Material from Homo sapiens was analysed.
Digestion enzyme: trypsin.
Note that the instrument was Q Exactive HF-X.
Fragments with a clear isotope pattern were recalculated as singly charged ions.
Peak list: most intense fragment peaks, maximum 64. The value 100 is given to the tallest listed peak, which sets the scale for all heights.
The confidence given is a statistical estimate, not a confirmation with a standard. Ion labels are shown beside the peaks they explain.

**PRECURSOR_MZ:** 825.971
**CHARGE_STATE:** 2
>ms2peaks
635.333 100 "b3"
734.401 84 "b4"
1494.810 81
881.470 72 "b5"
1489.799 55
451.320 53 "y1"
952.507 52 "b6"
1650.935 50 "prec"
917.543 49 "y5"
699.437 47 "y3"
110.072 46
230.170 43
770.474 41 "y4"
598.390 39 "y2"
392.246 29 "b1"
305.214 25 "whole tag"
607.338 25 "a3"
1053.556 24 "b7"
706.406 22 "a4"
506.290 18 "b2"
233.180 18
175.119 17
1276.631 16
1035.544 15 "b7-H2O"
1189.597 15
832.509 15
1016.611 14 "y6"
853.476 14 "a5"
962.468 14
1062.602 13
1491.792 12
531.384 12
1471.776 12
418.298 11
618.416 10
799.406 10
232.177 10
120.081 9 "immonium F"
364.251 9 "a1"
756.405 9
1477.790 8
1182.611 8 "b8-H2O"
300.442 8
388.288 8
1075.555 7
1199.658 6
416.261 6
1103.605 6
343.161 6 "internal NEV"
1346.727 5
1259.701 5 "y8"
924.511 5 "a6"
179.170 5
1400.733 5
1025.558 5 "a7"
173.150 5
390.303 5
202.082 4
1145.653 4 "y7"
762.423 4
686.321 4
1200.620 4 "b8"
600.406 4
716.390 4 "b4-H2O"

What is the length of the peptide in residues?
Residue count: 9.

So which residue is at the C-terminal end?
Lysine, i.e. K.

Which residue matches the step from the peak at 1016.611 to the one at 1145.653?
The two peaks differ by 129.042; this matches glutamate (E), residue mass 129.043.

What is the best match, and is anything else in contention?
[TMTpro]-SNEVFATFK[TMTpro]
ID confidence: confident

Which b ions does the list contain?
b1, b2, b3, b4, b5, b6, b7 and b8.

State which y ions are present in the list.
y1, y2, y3, y4, y5, y6, y7 and y8.